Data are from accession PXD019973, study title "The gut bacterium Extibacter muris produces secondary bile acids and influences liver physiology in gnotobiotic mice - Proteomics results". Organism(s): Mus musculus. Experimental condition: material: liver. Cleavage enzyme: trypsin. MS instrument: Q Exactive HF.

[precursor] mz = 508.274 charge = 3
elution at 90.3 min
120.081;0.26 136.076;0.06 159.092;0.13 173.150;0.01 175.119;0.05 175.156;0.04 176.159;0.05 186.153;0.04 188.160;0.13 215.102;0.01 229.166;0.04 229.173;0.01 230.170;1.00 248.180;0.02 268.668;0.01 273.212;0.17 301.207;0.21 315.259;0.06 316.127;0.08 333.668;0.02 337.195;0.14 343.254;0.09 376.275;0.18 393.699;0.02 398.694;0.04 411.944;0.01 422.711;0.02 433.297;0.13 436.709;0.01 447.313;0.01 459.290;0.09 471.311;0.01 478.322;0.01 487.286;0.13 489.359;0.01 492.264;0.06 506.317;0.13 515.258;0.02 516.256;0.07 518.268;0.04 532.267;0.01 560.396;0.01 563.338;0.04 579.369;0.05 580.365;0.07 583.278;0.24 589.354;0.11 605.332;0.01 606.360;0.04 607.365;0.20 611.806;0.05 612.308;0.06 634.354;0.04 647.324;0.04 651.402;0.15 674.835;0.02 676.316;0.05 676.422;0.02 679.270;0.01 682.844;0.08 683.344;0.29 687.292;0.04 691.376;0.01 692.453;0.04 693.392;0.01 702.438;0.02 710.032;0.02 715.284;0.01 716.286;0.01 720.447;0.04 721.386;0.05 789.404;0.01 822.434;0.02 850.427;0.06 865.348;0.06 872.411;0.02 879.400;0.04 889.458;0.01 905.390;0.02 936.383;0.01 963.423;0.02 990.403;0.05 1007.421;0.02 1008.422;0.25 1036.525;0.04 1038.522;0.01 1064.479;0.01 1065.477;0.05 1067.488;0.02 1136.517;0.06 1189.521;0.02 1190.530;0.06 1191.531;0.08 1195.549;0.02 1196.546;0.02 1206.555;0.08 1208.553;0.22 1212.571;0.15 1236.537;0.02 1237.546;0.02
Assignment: [TMT6plex]-AWFSEAFGK[TMT6plex] plus a sodium ion in place of a proton (+21.982 Da), site not determined
Assignment confidence: probable, 90%
Protein's organism: Mus musculus
Neutral mass: 1521.800 Da
Labelled peaks:
  376.275 y1
  433.297 y2
  580.365 y3
  651.402 y4
  889.458 y6
  1036.525 y7
  611.806 y8^2
  301.207 b1
  487.286 b2
  634.354 b3
  721.386 b4
  872.411 b5
  563.338 y3-17
  273.212 a1
  459.290 a2
  606.360 a3
  693.392 a4
  120.081 immonium F
  159.092 immonium W
  230.170 intact tag
  612.308 y8^2 isotope